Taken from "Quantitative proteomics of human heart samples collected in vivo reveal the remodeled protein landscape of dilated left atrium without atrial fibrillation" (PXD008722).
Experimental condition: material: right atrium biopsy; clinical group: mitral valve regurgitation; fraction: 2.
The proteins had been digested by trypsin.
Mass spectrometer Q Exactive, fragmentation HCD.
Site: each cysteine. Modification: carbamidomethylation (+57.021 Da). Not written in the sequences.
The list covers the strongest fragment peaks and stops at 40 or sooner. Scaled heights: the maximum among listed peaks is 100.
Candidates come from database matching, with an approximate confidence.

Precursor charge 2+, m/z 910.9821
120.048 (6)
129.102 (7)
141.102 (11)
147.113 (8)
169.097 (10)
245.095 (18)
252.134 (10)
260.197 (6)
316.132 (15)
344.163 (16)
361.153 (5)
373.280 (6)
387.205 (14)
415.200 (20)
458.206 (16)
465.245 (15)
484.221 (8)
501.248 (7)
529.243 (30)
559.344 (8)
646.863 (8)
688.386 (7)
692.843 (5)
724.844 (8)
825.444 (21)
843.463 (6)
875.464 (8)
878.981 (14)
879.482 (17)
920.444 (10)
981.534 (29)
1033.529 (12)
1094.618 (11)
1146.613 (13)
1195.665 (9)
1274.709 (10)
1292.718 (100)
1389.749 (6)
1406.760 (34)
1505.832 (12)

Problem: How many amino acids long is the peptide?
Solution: It has 17 residues.

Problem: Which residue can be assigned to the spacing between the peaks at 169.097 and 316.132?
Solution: That is a gap of 147.035, so it matches methionine (M) with oxidation (residue mass 147.035).

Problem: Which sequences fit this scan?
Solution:
1) APM[+15.9949]VNPTLGVHEADLLK (0.99)

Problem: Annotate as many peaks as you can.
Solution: 129.102: y1-H2O | 141.102: a2 | 147.113: y1 | 169.097: b2 | 245.095: int. PM[+15.9949] | 252.134: b3-CH4SO | 260.197: y2 | 316.132: b3 | 344.163: int. PM[+15.9949]V | 361.153: int. M[+15.9949]VN | 373.280: y3 | 387.205: a4 | 415.200: b4 | 458.206: int. PM[+15.9949]VN | 465.245: b5-CH4SO | 501.248: a5 | 529.243: b5 | 559.344: y5 | 646.863: y12++ | 688.386: y6 | 724.844: b14++ | 825.444: y7 | 843.463: y16-CH4SO++ | 875.464: y16++ | 878.981: precursor-CH4SO++ | 879.482: precursor-CH4SO++ isotope | 981.534: y9 | 1094.618: y10 | 1195.665: y11 | 1274.709: y12-H2O | 1292.718: y12 | 1406.760: y13 | 1505.832: y14

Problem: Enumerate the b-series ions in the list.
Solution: b2, b3, b4, b5 and b14.

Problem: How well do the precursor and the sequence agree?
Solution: Against the calculated m/z of 910.9824, the error is -0.3 ppm.

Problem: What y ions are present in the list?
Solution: y1, y2, y3, y5, y6, y7, y9, y10, y11, y12, y13, y14 and y16.